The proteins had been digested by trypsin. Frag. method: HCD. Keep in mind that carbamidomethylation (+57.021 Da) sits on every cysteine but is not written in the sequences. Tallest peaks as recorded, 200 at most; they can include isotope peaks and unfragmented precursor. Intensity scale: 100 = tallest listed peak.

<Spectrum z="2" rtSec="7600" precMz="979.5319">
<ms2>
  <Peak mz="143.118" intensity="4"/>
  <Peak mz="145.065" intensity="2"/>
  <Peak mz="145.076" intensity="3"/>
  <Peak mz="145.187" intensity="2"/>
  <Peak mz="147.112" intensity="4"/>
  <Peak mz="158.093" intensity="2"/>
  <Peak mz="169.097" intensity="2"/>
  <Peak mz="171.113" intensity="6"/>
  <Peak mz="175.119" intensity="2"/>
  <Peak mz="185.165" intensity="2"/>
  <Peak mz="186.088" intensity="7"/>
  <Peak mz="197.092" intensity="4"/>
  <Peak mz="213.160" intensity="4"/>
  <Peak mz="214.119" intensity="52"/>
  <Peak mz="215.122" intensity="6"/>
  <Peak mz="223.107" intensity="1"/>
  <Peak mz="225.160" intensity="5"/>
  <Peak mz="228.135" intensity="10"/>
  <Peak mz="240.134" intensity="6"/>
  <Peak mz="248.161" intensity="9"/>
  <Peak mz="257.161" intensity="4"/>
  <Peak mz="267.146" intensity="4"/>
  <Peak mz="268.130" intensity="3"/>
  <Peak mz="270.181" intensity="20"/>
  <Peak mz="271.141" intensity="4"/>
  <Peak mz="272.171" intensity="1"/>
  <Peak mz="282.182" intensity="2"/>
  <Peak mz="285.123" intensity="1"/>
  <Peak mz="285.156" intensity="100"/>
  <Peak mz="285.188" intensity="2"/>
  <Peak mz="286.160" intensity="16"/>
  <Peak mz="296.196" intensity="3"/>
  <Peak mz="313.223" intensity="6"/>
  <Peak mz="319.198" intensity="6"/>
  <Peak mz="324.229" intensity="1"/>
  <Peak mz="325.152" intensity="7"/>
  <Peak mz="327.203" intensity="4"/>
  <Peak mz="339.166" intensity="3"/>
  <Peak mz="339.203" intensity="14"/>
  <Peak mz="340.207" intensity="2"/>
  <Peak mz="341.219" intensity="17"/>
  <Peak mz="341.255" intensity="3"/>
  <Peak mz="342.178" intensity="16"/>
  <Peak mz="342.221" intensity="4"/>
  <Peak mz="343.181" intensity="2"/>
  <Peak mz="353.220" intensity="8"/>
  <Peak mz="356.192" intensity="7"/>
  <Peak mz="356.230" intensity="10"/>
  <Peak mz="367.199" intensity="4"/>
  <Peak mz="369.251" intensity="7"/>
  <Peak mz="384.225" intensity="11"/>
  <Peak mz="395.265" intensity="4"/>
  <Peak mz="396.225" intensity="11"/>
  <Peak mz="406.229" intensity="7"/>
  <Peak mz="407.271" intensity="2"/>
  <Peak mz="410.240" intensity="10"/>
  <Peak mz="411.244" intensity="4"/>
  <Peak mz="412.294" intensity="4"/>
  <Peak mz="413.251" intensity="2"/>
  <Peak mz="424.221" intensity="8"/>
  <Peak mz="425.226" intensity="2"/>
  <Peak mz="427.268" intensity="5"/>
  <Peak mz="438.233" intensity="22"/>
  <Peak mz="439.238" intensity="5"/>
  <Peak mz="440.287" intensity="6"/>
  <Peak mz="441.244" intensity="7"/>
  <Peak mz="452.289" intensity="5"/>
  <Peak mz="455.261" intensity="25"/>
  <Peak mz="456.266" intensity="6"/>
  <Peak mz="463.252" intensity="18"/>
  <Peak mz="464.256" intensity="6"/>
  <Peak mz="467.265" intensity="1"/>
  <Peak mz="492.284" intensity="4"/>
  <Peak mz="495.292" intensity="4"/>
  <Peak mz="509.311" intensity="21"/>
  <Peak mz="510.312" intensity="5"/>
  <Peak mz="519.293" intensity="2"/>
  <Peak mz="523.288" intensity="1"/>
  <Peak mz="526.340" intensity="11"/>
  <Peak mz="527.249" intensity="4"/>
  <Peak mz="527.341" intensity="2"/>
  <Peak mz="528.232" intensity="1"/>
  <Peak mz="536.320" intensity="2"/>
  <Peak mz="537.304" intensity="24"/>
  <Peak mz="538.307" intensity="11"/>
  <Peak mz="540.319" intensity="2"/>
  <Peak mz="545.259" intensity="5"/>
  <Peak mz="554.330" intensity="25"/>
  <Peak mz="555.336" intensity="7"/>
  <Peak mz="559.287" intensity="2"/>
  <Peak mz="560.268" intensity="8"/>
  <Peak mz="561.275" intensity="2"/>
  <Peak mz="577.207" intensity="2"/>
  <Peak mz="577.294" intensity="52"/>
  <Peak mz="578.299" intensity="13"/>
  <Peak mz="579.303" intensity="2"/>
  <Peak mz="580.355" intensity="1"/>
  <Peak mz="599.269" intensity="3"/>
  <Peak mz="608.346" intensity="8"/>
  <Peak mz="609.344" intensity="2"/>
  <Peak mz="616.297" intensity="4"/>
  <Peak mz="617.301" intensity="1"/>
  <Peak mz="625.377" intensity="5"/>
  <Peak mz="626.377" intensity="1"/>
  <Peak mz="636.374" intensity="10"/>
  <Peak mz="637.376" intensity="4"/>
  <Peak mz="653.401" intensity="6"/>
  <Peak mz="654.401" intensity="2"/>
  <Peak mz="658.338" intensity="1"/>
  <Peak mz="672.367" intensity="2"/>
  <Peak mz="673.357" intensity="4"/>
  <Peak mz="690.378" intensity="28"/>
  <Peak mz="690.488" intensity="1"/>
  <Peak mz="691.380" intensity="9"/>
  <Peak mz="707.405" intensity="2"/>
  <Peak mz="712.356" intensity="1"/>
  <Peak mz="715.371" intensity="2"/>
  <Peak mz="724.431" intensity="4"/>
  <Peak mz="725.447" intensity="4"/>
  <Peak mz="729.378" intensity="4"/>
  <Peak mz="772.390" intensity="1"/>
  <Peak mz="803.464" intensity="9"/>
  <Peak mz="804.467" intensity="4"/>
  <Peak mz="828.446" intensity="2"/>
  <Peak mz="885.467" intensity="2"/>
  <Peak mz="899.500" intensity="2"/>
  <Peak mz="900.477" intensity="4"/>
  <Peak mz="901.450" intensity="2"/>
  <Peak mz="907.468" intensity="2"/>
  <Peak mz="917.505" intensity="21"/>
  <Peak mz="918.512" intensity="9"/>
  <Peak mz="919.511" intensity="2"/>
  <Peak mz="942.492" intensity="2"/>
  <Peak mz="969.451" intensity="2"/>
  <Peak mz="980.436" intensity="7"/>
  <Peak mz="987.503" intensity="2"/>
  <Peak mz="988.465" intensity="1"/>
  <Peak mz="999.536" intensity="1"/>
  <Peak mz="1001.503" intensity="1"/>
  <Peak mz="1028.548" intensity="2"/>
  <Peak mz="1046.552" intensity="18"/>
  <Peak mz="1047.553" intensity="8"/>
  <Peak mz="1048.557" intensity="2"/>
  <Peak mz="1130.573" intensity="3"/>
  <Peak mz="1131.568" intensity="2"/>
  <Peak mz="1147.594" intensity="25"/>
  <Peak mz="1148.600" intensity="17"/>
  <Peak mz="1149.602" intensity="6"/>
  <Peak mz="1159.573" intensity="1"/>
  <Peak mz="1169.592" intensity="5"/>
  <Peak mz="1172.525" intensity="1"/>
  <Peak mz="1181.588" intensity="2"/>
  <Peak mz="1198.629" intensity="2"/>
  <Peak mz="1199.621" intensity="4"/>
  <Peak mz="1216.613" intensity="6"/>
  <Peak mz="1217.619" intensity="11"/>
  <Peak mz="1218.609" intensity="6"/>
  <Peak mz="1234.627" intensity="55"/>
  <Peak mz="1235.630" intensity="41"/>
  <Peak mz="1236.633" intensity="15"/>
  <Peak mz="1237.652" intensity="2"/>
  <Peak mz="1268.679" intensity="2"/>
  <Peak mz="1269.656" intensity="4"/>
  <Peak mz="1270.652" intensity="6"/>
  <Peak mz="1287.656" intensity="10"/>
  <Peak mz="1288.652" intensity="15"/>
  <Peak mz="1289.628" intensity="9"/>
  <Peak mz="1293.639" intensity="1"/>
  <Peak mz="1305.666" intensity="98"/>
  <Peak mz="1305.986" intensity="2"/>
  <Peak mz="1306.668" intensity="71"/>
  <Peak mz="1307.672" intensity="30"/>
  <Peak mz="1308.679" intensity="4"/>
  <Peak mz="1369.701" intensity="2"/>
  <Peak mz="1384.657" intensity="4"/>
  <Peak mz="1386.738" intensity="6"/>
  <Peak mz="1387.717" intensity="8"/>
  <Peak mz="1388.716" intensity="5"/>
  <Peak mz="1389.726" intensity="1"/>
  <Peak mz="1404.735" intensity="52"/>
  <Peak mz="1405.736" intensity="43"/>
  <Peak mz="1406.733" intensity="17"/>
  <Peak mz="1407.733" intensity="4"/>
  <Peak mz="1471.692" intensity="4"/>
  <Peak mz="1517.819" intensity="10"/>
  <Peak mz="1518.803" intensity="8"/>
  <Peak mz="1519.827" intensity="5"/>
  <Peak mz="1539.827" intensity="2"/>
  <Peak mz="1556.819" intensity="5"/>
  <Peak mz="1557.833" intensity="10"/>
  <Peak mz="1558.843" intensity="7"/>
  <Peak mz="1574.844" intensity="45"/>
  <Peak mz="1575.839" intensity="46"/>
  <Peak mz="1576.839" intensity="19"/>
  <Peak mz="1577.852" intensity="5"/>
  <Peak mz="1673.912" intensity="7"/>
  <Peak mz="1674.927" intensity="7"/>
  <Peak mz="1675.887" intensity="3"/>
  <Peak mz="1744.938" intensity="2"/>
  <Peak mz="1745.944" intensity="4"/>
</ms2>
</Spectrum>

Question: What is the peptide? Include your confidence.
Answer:
1) VNAVGLVASTENLINGSATK: very high

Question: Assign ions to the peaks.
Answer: int. AV-CO = 143.118 | y1 = 147.112 | int. NA-CO = 158.093 | int. AV = 171.113 | int. LV-CO = 185.165 | int. NA = 186.088 | b2-NH3 = 197.092 | int. LV = 213.160 | b2 = 214.119 | b2 isotope = 215.122 | int. NL = 228.135 | y2 = 248.161 | a3 = 257.161 | b3-H2O = 267.146 | b3-NH3 = 268.130 | int. VGL = 270.181 | b3 = 285.156 | b3 isotope = 286.160 | y3 = 319.198 | int. NLI = 341.219 | int. NAVG = 342.178 | int. NLI isotope = 342.221 | int. NAVG isotope = 343.181 | a4 = 356.230 | b4-NH3 = 367.199 | int. VGLV = 369.251 | b4 = 384.225 | y4 = 406.229 | a5 = 413.251 | b5-NH3 = 424.221 | b5-NH3 isotope = 425.226 | b5 = 441.244 | int. NLIN = 455.261 | int. NLIN isotope = 456.266 | y5 = 463.252 | y5 isotope = 464.256 | b6-H2O = 536.320 | b6-NH3 = 537.304 | b6-NH3 isotope = 538.307 | b6 = 554.330 | b6 isotope = 555.336 | y6-H2O = 559.287 | y6-NH3 = 560.268 | y6-NH3 isotope = 561.275 | y6 = 577.294 | y6 isotope = 578.299 | y6 2nd isotope = 579.303 | b7-NH3 = 636.374 | b7-NH3 isotope = 637.376 | b7 = 653.401 | b7 isotope = 654.401 | y7-H2O = 672.367 | y7-NH3 = 673.357 | y7 = 690.378 | y7 isotope = 691.380 | b8-NH3 = 707.405 | b8 = 724.431 | y8 = 803.464 | y8 isotope = 804.467 | y17-H2O²⁺ = 828.446 | y9-H2O = 899.500 | y9-NH3 = 900.477 | y9 = 917.505 | y9 isotope = 918.512 | y9 2nd isotope = 919.511 | y10 = 1046.552 | y10 isotope = 1047.553 | y10 2nd isotope = 1048.557 | y11-NH3 = 1130.573 | y11-NH3 isotope = 1131.568 | y11 = 1147.594 | y11 isotope = 1148.600 | y11 2nd isotope = 1149.602 | y12-H2O = 1216.613 | y12 = 1234.627 | y12 isotope = 1235.630 | y12 2nd isotope = 1236.633 | b13 = 1268.679 | y13-H2O = 1287.656 | y13-H2O isotope = 1288.652 | y13 = 1305.666 | y13 isotope = 1306.668 | y13 2nd isotope = 1307.672 | y13 3rd isotope = 1308.679 | y14-NH3 = 1387.717 | y14-NH3 isotope = 1388.716 | y14-NH3 2nd isotope = 1389.726 | y14 = 1404.735 | y14 isotope = 1405.736 | y14 2nd isotope = 1406.733 | y14 3rd isotope = 1407.733 | y15 = 1517.819 | y16-H2O = 1556.819 | y16 = 1574.844 | y16 isotope = 1575.839 | y16 2nd isotope = 1576.839 | y16 3rd isotope = 1577.852 | y17 = 1673.912 | y17 isotope = 1674.927 | y18 = 1744.938